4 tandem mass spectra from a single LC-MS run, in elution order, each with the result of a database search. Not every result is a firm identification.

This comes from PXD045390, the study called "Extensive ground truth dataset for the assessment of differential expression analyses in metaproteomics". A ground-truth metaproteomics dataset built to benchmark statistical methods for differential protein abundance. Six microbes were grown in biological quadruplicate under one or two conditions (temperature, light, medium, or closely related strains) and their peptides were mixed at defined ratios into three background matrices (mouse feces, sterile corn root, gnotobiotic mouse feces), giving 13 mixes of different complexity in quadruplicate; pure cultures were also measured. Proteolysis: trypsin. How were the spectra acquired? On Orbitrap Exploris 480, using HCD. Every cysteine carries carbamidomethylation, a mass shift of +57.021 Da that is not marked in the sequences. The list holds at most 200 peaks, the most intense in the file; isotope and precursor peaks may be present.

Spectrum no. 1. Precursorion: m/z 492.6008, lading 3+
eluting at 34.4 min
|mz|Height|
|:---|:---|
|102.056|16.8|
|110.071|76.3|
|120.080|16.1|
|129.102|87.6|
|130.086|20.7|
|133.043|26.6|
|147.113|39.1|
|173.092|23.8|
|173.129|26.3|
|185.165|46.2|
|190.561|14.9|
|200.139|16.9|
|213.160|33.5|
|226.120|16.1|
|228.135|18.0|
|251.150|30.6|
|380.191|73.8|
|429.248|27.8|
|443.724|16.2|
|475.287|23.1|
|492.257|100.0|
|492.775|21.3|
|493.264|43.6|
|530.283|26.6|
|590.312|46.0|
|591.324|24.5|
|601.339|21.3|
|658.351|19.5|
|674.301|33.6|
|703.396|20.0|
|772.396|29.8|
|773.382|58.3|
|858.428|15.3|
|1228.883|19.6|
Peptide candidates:
#1 KGSGVTAGNLDEAKK via the M+1 peak - 0.98
Bonds covered: 7 of 14
Precursor neutral mass: 1474.781 Da (M+1 peak)
Ion assignments: 102.056 -> imm E, 129.102 -> y1-H2O, 130.086 -> y1-NH3, 147.113 -> y1, 429.248 -> b5, 475.287 -> y4, 590.312 -> y5, 601.339 -> b7, 658.351 -> b8, 703.396 -> y6, 772.396 -> b9

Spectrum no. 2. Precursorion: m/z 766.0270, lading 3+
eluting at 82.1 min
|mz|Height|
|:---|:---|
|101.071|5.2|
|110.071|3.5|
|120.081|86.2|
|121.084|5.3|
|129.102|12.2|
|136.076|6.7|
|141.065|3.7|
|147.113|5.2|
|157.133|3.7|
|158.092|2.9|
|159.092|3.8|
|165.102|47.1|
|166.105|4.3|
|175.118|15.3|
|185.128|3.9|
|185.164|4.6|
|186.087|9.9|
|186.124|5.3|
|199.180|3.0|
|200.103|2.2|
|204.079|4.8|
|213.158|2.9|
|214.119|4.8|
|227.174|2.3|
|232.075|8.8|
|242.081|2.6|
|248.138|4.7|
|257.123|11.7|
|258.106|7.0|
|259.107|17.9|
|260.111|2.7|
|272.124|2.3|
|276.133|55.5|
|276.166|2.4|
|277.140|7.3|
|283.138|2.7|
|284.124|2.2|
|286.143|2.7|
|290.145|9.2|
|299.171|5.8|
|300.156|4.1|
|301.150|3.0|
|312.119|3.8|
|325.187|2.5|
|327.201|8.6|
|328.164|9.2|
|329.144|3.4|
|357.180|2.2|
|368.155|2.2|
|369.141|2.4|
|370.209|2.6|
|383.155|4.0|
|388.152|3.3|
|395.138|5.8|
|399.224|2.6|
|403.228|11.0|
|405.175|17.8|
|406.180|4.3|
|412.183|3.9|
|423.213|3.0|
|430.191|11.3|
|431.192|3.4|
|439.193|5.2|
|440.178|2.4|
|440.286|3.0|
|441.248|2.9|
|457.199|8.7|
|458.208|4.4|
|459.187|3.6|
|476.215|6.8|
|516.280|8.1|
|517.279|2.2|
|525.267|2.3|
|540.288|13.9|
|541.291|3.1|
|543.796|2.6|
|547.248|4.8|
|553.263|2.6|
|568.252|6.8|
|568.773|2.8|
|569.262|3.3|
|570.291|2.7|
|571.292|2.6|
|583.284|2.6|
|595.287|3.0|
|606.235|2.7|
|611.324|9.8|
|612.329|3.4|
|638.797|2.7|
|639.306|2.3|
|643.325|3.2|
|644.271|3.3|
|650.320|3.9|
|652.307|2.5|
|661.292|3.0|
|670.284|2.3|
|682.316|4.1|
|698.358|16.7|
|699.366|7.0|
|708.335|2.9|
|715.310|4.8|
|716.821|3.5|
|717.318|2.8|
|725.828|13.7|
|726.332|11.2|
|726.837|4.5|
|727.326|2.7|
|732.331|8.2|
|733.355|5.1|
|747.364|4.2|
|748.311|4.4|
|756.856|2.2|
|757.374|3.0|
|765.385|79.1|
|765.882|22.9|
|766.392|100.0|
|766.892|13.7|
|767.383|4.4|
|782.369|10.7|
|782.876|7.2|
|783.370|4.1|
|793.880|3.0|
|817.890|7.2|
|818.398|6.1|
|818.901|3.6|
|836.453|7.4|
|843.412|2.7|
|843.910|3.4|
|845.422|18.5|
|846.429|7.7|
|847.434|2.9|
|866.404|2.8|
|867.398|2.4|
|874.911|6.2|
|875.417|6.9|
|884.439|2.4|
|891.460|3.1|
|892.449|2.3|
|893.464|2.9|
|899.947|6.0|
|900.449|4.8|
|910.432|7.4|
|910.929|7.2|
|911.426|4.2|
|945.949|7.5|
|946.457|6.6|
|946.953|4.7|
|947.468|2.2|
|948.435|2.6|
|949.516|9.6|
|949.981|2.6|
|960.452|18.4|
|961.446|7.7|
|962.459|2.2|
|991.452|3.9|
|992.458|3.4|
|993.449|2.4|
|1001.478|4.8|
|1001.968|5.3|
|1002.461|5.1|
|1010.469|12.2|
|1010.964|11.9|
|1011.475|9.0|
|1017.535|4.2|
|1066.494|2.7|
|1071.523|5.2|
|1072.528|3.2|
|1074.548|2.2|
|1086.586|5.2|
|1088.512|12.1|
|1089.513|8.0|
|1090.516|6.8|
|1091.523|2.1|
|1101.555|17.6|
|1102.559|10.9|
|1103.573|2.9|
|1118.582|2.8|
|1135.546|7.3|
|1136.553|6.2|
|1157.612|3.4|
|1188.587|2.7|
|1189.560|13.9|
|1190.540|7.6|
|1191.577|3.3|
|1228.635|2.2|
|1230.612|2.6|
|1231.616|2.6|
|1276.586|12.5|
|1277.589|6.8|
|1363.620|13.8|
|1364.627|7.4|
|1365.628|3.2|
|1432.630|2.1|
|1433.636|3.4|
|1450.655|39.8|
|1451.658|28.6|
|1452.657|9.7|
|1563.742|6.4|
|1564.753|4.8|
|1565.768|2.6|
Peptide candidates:
#1 FQEAANAISSSTQDFSAHLDR via the M+1 peak - 0.99
Bonds covered: 19 of 20
Precursor neutral mass: 2295.059 Da (M+1 peak)
Ion assignments: 101.071 -> imm Q, 110.071 -> imm H, 120.081 -> imm F, 121.084 -> imm F isotope, 157.133 -> AI-CO internal, 158.092 -> y1-NH3, 175.118 -> y1, 185.128 -> AI internal, 186.087 -> AN internal, 248.138 -> a2, 257.123 -> AAN internal, 258.106 -> QE internal, 259.107 -> b2-NH3, 260.111 -> b2-NH3 isotope, 272.124 -> EAA internal, 276.133 -> b2, 277.140 -> b2 isotope, 290.145 -> y2, 299.171 -> NAI internal, 328.164 -> AANA internal, 329.144 -> QEA internal, 370.209 -> ANAI internal, 388.152 -> b3-NH3, 403.228 -> y3, 405.175 -> b3, 406.180 -> b3 isotope, 423.213 -> y7++, 459.187 -> b4-NH3, 476.215 -> b4, 540.288 -> y4, 541.291 -> y4 isotope, 547.248 -> b5, 595.287 -> y10++, 611.324 -> y5, 612.329 -> y5 isotope, 638.797 -> y11++, 644.271 -> b6-NH3, 661.292 -> b6, 682.316 -> y12++, 698.358 -> y6, 699.366 -> y6 isotope, 715.310 -> b7-NH3, 716.821 -> y13-H2O++, 717.318 -> y13-H2O++ isotope, 725.828 -> y13++, 726.332 -> y13++ isotope, 726.837 -> y13++ 2nd isotope, 732.331 -> b7, 782.369 -> y14++, 782.876 -> y14++ isotope, 817.890 -> y15++, 818.398 -> y15++ isotope, 818.901 -> y15++ 2nd isotope, 845.422 -> b8, 846.429 -> b8 isotope, 847.434 -> b8 2nd isotope, 866.404 -> y16-NH3++, 874.911 -> y16++, 875.417 -> y16++ isotope, 910.432 -> y17++, 910.929 -> y17++ isotope, 911.426 -> y17++ 2nd isotope, 945.949 -> y18++, 946.457 -> y18++ isotope, 946.953 -> y18++ 2nd isotope, 960.452 -> y8, 1001.478 -> b10-H2O, 1010.469 -> y19++, 1010.964 -> y19++ isotope, 1011.475 -> y19++ 2nd isotope, 1088.512 -> y9, 1089.513 -> y9 isotope, 1090.516 -> y9 2nd isotope, 1091.523 -> y9 3rd isotope, 1189.560 -> y10, 1190.540 -> b12-NH3, 1276.586 -> y11, 1277.589 -> y11 isotope, 1363.620 -> y12, 1364.627 -> y12 isotope, 1365.628 -> y12 2nd isotope, 1432.630 -> b14-H2O, 1433.636 -> b14-NH3, 1450.655 -> b14, 1451.658 -> b14 isotope, 1452.657 -> b14 2nd isotope, 1563.742 -> y14, 1564.753 -> y14 isotope, 1565.768 -> y14 2nd isotope

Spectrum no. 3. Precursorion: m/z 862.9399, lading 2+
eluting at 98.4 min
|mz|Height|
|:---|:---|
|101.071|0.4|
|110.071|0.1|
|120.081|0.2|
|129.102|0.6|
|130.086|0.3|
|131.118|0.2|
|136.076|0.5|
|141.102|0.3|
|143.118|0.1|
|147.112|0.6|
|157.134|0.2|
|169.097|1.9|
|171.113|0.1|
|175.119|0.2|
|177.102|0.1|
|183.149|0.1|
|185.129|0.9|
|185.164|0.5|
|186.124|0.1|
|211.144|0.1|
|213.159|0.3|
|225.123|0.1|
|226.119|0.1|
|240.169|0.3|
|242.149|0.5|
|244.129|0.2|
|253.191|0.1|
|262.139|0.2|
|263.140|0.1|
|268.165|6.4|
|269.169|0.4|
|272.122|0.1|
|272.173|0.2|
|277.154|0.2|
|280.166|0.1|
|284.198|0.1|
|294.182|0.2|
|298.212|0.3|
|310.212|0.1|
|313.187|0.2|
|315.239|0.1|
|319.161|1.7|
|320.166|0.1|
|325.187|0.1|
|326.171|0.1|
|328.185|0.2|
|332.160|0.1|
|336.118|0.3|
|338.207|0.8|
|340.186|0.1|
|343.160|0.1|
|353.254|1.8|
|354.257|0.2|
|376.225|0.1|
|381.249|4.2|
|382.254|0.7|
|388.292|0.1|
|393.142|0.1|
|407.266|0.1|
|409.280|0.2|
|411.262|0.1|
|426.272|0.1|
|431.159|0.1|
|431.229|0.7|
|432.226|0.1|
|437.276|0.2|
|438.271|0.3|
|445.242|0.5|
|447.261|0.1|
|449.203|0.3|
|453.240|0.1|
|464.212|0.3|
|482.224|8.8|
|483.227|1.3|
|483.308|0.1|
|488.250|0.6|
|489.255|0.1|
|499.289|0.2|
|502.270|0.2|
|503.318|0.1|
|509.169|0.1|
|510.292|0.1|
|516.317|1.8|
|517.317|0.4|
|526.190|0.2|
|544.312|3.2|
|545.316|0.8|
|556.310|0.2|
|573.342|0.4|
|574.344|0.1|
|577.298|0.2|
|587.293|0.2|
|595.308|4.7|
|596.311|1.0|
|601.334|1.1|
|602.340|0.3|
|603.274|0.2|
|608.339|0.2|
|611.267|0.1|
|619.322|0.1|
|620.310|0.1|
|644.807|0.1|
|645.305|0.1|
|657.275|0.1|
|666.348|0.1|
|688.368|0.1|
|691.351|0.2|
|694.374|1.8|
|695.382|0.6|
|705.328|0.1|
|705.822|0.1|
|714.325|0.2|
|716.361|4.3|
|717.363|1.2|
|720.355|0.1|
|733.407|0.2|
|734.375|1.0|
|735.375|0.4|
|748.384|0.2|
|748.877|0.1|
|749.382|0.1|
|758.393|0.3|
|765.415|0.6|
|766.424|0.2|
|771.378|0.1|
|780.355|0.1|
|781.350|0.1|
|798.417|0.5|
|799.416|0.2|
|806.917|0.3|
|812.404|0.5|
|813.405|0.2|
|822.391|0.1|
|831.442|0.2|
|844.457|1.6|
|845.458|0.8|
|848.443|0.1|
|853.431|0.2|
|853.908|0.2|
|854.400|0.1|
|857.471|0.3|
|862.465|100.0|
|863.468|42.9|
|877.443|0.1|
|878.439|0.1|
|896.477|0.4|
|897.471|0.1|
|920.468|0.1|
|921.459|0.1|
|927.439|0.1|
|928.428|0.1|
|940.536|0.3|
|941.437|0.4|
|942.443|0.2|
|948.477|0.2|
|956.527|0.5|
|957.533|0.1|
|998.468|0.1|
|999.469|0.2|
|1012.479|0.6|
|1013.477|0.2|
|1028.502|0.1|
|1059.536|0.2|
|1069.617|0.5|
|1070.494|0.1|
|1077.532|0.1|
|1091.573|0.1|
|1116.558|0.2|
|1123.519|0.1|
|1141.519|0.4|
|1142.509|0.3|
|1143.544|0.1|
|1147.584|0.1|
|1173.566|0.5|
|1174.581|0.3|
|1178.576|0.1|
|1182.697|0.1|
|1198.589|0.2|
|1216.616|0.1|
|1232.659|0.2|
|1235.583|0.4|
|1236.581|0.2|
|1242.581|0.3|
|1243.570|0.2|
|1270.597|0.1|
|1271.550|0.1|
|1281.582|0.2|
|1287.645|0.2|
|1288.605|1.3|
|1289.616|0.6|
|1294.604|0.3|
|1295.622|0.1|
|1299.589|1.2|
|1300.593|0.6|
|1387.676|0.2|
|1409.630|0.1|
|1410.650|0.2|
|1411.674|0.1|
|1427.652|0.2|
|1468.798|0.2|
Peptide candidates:
#1 Q(-nh3)ILVDGGYYTEDKLK - 0.25
Precursor neutral mass: 1723.865 Da
Ion assignments: 129.102 -> y1-H2O, 130.086 -> y1-NH3, 136.076 -> imm Y, 147.112 -> y1, 225.123 -> b2, 310.212 -> a3, 338.207 -> b3, 388.292 -> y3, 409.280 -> a4, 437.276 -> b4, 503.318 -> y4, 587.293 -> y10++, 644.807 -> y11++, 645.305 -> y11++ isotope, 666.348 -> b7, 733.407 -> y6, 798.417 -> y14-H2O++, 896.477 -> y7, 1059.536 -> y8, 1116.558 -> y9, 1270.597 -> y11-H2O, 1288.605 -> y11, 1289.616 -> y11 isotope, 1387.676 -> y12

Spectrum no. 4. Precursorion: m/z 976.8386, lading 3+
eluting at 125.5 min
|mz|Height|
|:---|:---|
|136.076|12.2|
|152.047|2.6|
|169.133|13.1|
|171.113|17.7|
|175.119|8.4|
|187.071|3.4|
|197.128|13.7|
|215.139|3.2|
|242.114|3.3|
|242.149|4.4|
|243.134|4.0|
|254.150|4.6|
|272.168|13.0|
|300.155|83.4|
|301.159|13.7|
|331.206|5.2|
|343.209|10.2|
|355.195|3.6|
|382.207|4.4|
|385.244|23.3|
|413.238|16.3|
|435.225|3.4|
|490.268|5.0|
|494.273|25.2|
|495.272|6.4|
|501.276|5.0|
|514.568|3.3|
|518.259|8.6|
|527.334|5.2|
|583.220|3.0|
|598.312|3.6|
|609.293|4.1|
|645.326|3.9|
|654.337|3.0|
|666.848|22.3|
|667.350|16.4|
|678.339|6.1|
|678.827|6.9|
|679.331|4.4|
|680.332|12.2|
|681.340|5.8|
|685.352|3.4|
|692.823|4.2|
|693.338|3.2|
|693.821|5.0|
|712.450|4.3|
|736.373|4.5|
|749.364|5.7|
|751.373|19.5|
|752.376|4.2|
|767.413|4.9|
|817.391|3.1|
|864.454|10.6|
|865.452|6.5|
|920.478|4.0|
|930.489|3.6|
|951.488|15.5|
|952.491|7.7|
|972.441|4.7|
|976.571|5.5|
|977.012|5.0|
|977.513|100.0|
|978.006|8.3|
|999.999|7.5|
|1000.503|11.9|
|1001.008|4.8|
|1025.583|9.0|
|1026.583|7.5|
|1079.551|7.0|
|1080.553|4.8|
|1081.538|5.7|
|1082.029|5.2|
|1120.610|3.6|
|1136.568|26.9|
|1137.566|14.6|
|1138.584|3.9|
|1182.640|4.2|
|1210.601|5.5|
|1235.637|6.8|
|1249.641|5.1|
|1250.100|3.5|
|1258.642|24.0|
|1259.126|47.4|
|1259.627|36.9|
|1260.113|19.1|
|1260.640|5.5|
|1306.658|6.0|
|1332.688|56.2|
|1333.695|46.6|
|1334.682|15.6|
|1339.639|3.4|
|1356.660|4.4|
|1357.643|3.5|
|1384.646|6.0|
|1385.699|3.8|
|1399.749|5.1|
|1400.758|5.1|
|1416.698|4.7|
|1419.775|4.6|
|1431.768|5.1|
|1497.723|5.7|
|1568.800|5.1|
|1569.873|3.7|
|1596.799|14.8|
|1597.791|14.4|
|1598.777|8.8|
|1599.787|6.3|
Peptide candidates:
#1 IGEIPSGLYPGDYLVPVGQSLAADYGVR with a sodium ion in place of a proton (+21.982 Da); the site is not settled - 0.90
Precursor neutral mass: 2927.494 Da
Ion assignments: 136.076 -> imm Y, 169.133 -> VP-CO internal, 171.113 -> b2, 175.119 -> y1, 187.071 -> GE internal, 197.128 -> VP internal, 215.139 -> EI-CO internal, 242.114 -> PSG internal, 243.134 -> EI internal, 254.150 -> PVG internal, 300.155 -> b3, 301.159 -> b3 isotope, 331.206 -> y3, 355.195 -> IPSG internal, 382.207 -> PVGQ internal, 385.244 -> a4, 413.238 -> b4, 494.273 -> y4, 495.272 -> y4 isotope, 518.259 -> PSGLY internal, 609.293 -> y5, 654.337 -> b7, 666.848 -> y13++, 667.350 -> y13++ isotope, 680.332 -> y6, 681.340 -> y6 isotope, 751.373 -> y7, 752.376 -> y7 isotope, 864.454 -> y8, 865.452 -> y8 isotope, 930.489 -> b9, 951.488 -> y9, 952.491 -> y9 isotope, 999.999 -> y19++, 1000.503 -> y19++ isotope, 1001.008 -> y19++ 2nd isotope, 1079.551 -> y10, 1080.553 -> y10 isotope, 1081.538 -> y20++, 1136.568 -> y11, 1137.566 -> y11 isotope, 1235.637 -> y12, 1249.641 -> y24-H2O++, 1250.100 -> y24-NH3++, 1258.642 -> y24++, 1306.658 -> y25-NH3++, 1332.688 -> y13, 1333.695 -> y13 isotope, 1384.646 -> b13, 1431.768 -> y14, 1497.723 -> b14, 1568.800 -> a15, 1596.799 -> b15, 1597.791 -> b15 isotope